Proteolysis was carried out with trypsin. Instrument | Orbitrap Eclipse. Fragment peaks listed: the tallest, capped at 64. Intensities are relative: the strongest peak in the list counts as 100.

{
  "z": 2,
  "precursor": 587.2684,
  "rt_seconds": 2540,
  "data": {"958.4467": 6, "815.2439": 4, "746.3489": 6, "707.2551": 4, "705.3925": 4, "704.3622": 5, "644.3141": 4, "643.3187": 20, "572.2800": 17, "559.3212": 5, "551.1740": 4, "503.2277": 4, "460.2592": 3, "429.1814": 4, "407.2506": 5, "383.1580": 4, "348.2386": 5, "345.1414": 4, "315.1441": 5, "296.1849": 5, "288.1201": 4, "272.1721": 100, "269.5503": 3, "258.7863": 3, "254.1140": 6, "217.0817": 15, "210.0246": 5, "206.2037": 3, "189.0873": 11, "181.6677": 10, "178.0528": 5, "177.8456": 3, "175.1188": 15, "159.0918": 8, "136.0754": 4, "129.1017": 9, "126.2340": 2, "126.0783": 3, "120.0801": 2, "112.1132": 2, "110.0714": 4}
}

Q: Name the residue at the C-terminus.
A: Arginine [R].

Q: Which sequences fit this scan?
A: SEAGWAGGADPR
Estimated confidence: 0.99
Alternative assignments: -

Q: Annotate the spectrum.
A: 175.1188 y1, 272.1721 y2, 572.2800 y6, 643.3187 y7, 217.0817 b2, 288.1201 b3, 345.1414 b4, 189.0873 a2, 315.1441 AGW internal, 159.0918 imm W

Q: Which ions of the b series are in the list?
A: b2, b3 and b4.

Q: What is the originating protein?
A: Probable gamma-glutamyltranspeptidase GgtB (Gamma-glutamyltransferase) (Glutamyl transpeptidase) (ggtB, P71750), residues 622 to 633.